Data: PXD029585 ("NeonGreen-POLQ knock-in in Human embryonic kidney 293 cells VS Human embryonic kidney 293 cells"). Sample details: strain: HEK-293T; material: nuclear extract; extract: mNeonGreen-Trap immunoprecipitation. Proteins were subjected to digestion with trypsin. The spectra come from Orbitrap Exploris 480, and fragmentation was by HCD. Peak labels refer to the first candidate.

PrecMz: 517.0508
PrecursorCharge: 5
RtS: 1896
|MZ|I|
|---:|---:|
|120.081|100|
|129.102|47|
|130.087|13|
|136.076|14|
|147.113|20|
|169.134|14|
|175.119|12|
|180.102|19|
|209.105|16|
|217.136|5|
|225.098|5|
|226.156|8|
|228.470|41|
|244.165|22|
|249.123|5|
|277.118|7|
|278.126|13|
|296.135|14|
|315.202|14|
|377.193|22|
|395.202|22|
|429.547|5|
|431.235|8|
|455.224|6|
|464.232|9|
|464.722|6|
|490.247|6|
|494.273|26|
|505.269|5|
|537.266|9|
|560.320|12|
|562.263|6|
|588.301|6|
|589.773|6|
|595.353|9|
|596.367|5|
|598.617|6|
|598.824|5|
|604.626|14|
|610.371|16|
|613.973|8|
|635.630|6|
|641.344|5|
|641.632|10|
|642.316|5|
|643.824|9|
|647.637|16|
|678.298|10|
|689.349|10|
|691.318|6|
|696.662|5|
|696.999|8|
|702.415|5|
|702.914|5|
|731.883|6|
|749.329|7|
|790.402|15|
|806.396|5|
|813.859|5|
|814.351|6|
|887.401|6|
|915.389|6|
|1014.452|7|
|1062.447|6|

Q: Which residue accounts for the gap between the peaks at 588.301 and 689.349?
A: Gap: 101.048 | Match: threonine (T) | Residue mass: 101.048

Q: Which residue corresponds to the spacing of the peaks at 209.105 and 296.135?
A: A residue mass of 87.032, that of serine (S), matches the observed gap of 87.030.

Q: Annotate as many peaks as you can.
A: y1 = 147.113 | y2 = 244.165 | y3 = 315.202 | y6 = 588.301 | y7 = 689.349 | y8 = 790.402 | y9(2+) = 464.232 | y16(3+) = 537.266 | y18(3+) = 604.626 | y19(3+) = 647.637 | y20(3+) = 696.662 | b2 = 209.105 | b3 = 296.135 | b4 = 395.202 | b5 = 494.273 | b6 = 641.344 | y1-H2O = 129.102 | y1-NH3 = 130.087 | y2-H2O = 226.156 | y9-H2O(2+) = 455.224 | b3-H2O = 278.126 | b4-H2O = 377.193 | int. HS = 225.098 | int. FE-CO = 249.123 | int. FE = 277.118 | immonium F = 120.081 | y20(3+) M+1 = 696.999

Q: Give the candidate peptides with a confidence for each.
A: AHSVVFESDGPRGSEVHTTSADAPK (0.99)

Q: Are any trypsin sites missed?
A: 1 missed: after R12.

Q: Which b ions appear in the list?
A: b2, b3, b4, b5 and b6.

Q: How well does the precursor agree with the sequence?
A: The calculated m/z comes out at 517.0514, for an error of -1.1 ppm.